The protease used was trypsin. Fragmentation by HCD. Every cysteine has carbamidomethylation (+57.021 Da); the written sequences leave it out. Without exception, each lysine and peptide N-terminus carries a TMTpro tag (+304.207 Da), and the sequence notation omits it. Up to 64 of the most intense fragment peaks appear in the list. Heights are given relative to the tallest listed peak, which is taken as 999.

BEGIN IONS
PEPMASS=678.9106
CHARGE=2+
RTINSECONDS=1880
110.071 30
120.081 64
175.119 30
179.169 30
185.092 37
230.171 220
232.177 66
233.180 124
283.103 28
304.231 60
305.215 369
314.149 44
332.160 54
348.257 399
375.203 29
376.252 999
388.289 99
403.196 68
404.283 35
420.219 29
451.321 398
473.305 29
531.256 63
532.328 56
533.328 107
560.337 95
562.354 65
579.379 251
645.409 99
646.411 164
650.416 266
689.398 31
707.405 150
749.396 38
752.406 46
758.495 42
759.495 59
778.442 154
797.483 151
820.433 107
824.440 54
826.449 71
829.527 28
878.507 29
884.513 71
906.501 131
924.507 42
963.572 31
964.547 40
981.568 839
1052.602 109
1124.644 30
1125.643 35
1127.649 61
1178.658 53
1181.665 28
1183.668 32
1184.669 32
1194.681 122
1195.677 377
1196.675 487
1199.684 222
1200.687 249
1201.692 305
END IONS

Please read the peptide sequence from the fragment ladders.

The precursor m/z of 678.9106 at charge 2+ translates to a neutral mass of 1355.807 Da.

y ions, from the C-terminus, starting at water plus a proton (19.018):
y1 451.321: +432.303 = K(+304.21)
y2 579.379: +128.058 = Q
y3 650.416: +71.037 = A
y4 797.483: +147.067 = F
y5 884.513: +87.030 = S
y6 981.568: +97.055 = P
Taking the last y ion from MH+ leaves 375.25 = A with the terminal +304.21

Series: b; read from: N-terminus; start: a proton (1.007):
b1 376.252: +375.245 = A with the terminal +304.21
b2 473.305: +97.053 = P
b3 560.337: +87.032 = S
b4 707.405: +147.068 = F
b5 778.442: +71.037 = A
b6 906.501: +128.059 = Q
Remainder from the last b ion to MH+ minus water: 432.30 = K(+304.21)

We match the spectrum to APSFAQK, calculated mass 1355.806 Da.

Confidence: 99%
Annotated peaks: immonium F 120.081, PS internal 185.092, whole tag 305.215, PSF-H2O internal 314.149, PSF internal 332.160, a1 348.257, b1 376.252, PSFA internal 403.196, y1 451.321, b2 473.305, PSFAQ internal 531.256, b3 560.337, y2-NH3 562.354, y2 579.379, y3 650.416, b4-H2O 689.398, b4 707.405, b5 778.442, y4 797.483, a6 878.507, y5 884.513, b6 906.501, y6-NH3 964.547, y6 981.568